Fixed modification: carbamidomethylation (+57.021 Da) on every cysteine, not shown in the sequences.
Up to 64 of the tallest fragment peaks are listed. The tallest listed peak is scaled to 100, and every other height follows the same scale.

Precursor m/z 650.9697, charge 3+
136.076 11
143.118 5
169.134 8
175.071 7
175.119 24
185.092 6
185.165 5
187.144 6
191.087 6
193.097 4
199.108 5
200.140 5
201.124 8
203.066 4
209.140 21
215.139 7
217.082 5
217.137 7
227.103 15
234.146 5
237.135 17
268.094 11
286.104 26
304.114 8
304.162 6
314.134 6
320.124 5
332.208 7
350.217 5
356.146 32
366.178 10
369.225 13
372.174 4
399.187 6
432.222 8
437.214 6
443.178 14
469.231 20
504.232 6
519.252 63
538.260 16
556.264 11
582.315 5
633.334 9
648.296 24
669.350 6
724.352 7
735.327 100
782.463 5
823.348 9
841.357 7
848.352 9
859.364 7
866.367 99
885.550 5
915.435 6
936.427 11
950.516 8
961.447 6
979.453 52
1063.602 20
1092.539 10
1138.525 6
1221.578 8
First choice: DSTLSPEEILMSESQER - almost certain
Modified residues: none; Molecular formula: C79H131N21O34S; Calculated monoisotopic mass: 1949.8888 Da; Mass error: -0.8 ppm; Intensity explained: 71%; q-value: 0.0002; Observed mass: 1949.887 Da; Order taken from the database: D1-S2, L4-S5, P6-E7
Fragment assignments: 175.071 a2 | 175.119 y1 | 185.092 int. SP | 187.144 int. TL-CO | 199.108 int. PE-CO | 201.124 int. LS | 203.066 b2 | 215.139 int. TL | 217.082 int. SE | 227.103 int. PE | 286.104 b3-H2O | 304.114 b3 | 304.162 y2 | 314.134 int. SPE | 356.146 int. PEE | 372.174 int. EEI | 399.187 b4-H2O | 432.222 y3 | 443.178 int. SPEE | 469.231 int. PEEI | 504.232 b5 | 519.252 y4 | 538.260 y9-NH3++ | 582.315 int. PEEIL | 648.296 y5 | 735.327 y6 | 841.357 b8-H2O | 848.352 y7-H2O | 859.364 b8 | 866.367 y7 | 961.447 y8-H2O | 979.453 y8 | 1092.539 y9 | 1221.578 y10

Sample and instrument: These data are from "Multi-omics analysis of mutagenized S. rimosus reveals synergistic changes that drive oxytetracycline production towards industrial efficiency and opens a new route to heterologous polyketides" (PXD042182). Sample species: Streptomyces rimosus subsp. rimosus. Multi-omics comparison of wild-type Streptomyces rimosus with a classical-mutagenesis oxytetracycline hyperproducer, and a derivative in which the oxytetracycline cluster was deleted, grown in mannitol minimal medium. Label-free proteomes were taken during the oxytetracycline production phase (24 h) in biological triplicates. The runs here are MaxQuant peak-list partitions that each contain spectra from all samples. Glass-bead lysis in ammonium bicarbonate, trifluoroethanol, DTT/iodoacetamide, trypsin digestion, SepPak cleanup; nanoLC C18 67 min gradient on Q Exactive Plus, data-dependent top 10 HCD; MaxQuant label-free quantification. Experimental condition: material: cells. Proteins were subjected to digestion with trypsin. Note that fragments of known charge are reported as if singly charged.